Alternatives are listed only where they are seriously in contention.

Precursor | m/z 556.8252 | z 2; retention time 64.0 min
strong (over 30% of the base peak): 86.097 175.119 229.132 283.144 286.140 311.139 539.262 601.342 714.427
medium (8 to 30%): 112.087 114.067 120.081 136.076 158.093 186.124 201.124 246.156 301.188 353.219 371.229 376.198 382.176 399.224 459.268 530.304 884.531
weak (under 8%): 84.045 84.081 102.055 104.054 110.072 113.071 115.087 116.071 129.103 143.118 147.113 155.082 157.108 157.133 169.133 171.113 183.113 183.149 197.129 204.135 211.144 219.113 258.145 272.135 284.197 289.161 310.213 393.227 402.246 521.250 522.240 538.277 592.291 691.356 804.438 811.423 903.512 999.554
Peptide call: LDGLIAAGLNR [very strong]
Chemical formula: C48H85N15O15; Theoretical neutral mass: 1111.6350 Da; Precursor mass error: +0.8 ppm; Bonds covered: 10 of 10; Observed mass: 1111.636 Da; Order taken from the database: none
Labelled peaks: 175.119: y1 +R, 289.161: y2 +N, 402.246: y3 +L, 459.268: y4 +G, 530.304: y5 +A, 601.342: y6 +A, 714.427: y7 +I, 884.531: y9 +GL, 999.554: y10 +D, 286.140: b3 +LDG, 399.224: b4 +L, 157.108: y1-H2O, 158.093: y1-NH3, 272.135: y2-NH3, 201.124: a2, 258.145: a3, 371.229: a4, 143.118: GL-CO internal, 171.113: GL internal, 284.197: GLI internal, 86.097: imm. L/I, 112.087: imm. R-NH3

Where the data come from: The sample was prepared from Paracoccus denitrificans PD1222. Conditions of this sample: strain: PD1222; material: cells; time: mid-exponential phase; extract: SDS lysate, tryptic peptides (SP3). Peptides were produced with trypsin as the protease. Spectra were acquired on Q Exactive.